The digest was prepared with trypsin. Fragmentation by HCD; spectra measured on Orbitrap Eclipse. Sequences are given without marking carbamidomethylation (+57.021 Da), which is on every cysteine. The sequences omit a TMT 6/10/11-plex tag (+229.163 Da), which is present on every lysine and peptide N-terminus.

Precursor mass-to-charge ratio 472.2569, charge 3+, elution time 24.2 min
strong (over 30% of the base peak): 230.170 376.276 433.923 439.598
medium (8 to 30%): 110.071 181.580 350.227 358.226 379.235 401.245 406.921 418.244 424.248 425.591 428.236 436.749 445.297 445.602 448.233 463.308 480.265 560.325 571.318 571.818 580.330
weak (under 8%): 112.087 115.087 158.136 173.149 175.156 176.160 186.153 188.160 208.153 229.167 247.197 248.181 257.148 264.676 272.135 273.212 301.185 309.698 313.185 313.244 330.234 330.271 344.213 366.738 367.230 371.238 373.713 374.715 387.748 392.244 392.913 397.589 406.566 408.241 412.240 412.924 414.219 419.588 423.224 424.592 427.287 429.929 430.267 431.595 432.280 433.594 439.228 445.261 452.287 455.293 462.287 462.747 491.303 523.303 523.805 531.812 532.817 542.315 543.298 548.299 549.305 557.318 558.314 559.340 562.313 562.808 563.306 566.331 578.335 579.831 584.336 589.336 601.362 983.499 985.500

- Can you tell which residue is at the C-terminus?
  Lysine, symbol K.

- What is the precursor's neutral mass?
  M = (m/z − 1.00728) × 3 = 1413.749 Da.

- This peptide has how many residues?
  Residue count: 7.

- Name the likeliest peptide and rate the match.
  QSRRDS(ph)K [0.99]

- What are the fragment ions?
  {"376.276": "y1", "358.226": "b1", "445.261": "b2", "601.362": "b3", "301.185": "b3^2", "379.235": "b4^2", "436.749": "b5^2", "445.297": "y2-H3PO4", "560.325": "y3-H3PO4", "428.236": "b2-NH3", "584.336": "b3-NH3", "330.234": "a1", "439.598": "precursor-H3PO4^3", "112.087": "R-NH3 immonium", "230.170": "whole tag"}